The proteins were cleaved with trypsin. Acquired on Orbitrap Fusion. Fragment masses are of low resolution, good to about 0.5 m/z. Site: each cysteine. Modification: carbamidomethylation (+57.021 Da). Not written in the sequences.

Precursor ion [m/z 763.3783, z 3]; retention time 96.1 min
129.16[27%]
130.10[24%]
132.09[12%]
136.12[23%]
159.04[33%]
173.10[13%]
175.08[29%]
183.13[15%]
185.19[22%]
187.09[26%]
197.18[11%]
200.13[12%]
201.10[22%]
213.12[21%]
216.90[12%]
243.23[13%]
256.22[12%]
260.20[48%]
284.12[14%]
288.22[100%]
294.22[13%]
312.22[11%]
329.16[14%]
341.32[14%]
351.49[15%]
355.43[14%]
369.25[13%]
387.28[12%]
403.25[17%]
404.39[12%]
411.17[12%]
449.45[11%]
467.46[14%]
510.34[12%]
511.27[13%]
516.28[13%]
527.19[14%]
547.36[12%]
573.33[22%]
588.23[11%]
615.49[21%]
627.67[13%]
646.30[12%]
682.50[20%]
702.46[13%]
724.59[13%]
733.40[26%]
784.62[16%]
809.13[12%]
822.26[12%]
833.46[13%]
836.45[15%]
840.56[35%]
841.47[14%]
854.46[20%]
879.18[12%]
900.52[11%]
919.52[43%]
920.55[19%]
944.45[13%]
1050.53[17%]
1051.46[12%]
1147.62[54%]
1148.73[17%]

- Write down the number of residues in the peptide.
  Residue count: 19.

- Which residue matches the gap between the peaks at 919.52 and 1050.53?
  The distance between the peaks is 131.01, which fits the residue mass of methionine (M), 131.04.

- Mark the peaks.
  288.22 y2, 1147.62 y9, 260.20 a2, 919.52 y7, 840.56 b7, 159.04 immonium W, 175.08 y1, 733.40 y6, 573.33 y5, 920.55 y7 M+1, 1148.73 y9 M+1, 1050.53 y8, 403.25 y3, 841.47 b7 M+1, 1051.46 y8 M+1

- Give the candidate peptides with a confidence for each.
  TWPDKVIETAPMWCAVDLR
Confidence: very high, 99%

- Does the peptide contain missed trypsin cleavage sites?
  Number missed: 1, directly after K5.

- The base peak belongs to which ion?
  m/z 288.22 is due to y2, that is, the last 2 residues (LR), charge 1+.

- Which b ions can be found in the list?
  b7.